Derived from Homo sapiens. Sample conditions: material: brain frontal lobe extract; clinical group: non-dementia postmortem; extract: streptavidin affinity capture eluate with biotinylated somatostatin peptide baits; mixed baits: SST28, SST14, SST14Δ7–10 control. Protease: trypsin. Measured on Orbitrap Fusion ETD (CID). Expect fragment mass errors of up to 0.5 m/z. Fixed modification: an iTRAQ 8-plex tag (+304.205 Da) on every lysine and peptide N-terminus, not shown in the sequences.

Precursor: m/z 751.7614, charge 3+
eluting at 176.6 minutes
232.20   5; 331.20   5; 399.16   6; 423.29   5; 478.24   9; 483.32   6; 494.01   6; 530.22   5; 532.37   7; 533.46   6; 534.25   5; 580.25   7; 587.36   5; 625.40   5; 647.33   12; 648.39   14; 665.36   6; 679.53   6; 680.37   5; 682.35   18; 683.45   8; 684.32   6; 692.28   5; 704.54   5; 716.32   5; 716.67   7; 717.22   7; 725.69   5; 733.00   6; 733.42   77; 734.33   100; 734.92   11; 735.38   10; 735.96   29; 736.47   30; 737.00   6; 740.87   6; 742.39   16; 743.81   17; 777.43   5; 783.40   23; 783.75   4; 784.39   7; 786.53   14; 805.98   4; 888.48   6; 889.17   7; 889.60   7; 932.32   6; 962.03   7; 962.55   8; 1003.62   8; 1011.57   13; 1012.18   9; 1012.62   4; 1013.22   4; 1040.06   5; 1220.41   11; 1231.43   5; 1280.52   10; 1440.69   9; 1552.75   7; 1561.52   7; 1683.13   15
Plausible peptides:
1. NIPLLFLQNITGFM(ox)VGR (90%)
Modified residues: oxidation on M14
Intensity explained: 27%
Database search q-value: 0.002
Source protein: Methylcrotonoyl-CoA carboxylase beta chain, mitochondrial (MCCC2, Q9HCC0)
Location: 395-411
Species: Homo sapiens
Measured neutral mass: 2252.262 Da
Order taken from the database: N1-I2, P3-L4, L5-N9
Peak annotations: y2 232.20, y3 331.20, y4 478.24, y5 625.40, y6 682.35, y7 783.40, b2 532.37, b4 742.39, b9^2 679.53, b10^2 735.96, b11^2 786.53, b13^2 888.48, b14^2 962.03, b15^2 1011.57, b16^2 1040.06, y6-NH3 665.36, b11-H2O^2 777.43, b12-H2O^2 805.98, y6 13C 683.45